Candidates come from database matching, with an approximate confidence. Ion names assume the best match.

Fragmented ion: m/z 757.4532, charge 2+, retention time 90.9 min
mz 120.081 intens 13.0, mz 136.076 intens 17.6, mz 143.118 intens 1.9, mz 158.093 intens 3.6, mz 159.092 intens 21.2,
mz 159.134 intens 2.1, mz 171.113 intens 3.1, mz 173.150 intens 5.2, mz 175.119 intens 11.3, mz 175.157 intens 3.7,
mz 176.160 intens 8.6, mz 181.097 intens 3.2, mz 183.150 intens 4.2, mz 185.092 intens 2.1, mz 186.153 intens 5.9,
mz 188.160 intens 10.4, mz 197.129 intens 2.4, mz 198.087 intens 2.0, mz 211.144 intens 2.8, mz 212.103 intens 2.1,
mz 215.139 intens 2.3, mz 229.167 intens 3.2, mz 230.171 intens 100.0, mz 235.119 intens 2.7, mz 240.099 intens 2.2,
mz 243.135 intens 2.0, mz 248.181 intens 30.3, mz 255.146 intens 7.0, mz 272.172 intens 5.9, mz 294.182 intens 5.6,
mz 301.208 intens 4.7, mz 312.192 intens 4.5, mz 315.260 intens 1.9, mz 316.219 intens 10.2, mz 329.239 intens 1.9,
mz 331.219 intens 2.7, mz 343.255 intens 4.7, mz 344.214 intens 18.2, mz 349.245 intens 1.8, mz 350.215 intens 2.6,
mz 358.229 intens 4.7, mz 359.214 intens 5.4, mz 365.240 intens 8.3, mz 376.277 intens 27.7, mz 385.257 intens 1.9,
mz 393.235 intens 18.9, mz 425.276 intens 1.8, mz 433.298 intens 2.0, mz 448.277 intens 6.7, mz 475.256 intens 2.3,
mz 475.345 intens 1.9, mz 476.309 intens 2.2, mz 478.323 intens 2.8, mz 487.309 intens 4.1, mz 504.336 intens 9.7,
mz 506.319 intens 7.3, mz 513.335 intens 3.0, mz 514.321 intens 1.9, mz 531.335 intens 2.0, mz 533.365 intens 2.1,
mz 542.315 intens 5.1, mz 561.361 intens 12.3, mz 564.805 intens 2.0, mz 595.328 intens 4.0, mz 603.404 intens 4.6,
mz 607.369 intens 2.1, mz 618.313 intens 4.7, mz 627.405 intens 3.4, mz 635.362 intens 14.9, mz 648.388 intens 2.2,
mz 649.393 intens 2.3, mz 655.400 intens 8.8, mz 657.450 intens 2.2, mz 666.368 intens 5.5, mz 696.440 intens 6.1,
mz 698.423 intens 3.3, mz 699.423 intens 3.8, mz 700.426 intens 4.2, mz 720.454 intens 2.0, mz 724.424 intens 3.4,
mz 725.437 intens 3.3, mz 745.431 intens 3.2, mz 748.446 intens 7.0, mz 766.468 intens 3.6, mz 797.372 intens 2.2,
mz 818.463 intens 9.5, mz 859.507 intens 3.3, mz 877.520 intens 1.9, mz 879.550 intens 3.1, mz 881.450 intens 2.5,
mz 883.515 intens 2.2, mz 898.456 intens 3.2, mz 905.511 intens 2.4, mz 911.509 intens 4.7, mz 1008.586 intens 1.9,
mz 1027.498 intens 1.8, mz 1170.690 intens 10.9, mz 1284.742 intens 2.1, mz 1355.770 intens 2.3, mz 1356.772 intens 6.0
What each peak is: 230.17 intact tag | 344.21 b1 | 136.08 Y immonium | 175.12 y1 | 1170.69 y10 | 316.22 a1 | 818.46 b5 | 655.40 b4 | 255.15 y2-NH3 | 748.45 precursor-H2O 2+ | 696.44 y6 | 272.17 y2 | 294.18 internal PTI-H2O | 542.32 b3 | 312.19 internal PTI | 158.09 y1-NH3 | 627.41 a4 | 859.51 y7 | 475.26 internal PTIY | 385.26 y3 | 514.32 a3 | 425.28 internal PLTL
Putative peptide: [+229.1629]-NPTIYPLTLPR
ID confidence: good, 95%
Other candidates: none
Modifications: a TMT 6/10/11-plex tag on the N-terminus | Molecular formula: C68[13C]4H117N16[15N]O18 | Calculated monoisotopic mass: 1512.8867 Da | Precursor error: +3.4 ppm | Explained intensity: 39% | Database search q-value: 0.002
Probable second peptide in the scan: [+229.1629]-YIEIYVQK[+229.1629] [z=2] - 376.28 y1 | 504.34 y2 | 506.32 b2 | 603.40 y3 | 635.36 b3 | 766.47 y4 | 879.55 y5 | 911.51 b5

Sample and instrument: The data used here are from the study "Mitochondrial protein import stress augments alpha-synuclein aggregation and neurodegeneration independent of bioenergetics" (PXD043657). The sample was obtained from Mus musculus. Experimental condition: material: spinal cord, Triton X-100 insoluble fraction; extract: 0.5% Triton X-100 insoluble fraction. Digestion: trypsin. Data acquired on Orbitrap Fusion Lumos.